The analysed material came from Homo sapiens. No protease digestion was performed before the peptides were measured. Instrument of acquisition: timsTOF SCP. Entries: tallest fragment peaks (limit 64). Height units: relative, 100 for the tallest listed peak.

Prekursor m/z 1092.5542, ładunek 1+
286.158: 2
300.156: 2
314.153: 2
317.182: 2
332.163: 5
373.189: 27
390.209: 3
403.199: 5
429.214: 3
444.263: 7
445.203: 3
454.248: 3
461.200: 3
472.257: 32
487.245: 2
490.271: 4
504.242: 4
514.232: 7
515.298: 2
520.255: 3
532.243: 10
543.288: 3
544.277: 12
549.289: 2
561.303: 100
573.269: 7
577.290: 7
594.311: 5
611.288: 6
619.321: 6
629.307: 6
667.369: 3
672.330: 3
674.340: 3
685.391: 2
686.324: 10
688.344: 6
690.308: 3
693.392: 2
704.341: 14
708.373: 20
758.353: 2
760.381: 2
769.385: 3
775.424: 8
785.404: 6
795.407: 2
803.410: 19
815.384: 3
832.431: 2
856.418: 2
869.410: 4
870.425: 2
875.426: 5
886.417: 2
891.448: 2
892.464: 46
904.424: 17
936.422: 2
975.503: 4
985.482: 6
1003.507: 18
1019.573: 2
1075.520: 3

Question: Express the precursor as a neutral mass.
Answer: 1091.547 Da, i.e. (m/z − 1.00728) × 1.

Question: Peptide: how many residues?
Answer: Residues: 10.

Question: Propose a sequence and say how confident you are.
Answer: AEPSFPFQVA
Reliability: confident

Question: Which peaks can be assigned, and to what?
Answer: 317.182 y3, 561.303 y5, 708.373 y6, 795.407 y7, 892.464 y8, 532.243 b5, 629.307 b6, 904.424 b8, 1003.507 b9, 544.277 y5-NH3, 875.426 y8-NH3, 514.232 b5-H2O, 611.288 b6-H2O, 758.353 b7-H2O, 886.417 b8-H2O, 985.482 b9-H2O, 504.242 a5, 975.503 a9, 1075.520 p-NH3, 314.153 internal PSF-H2O, 332.163 internal PSF, 373.189 internal PFQ, 429.214 internal PSFP, 461.200 internal EPSF, 472.257 internal PFQV, 520.255 internal FPFQ, 704.341 internal PSFPFQ

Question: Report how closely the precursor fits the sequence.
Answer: Theory gives m/z 1092.5360; the error is then +16.6 ppm.

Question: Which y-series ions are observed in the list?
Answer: y3, y5, y6, y7 and y8.

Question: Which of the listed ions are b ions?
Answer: b5, b6, b8 and b9.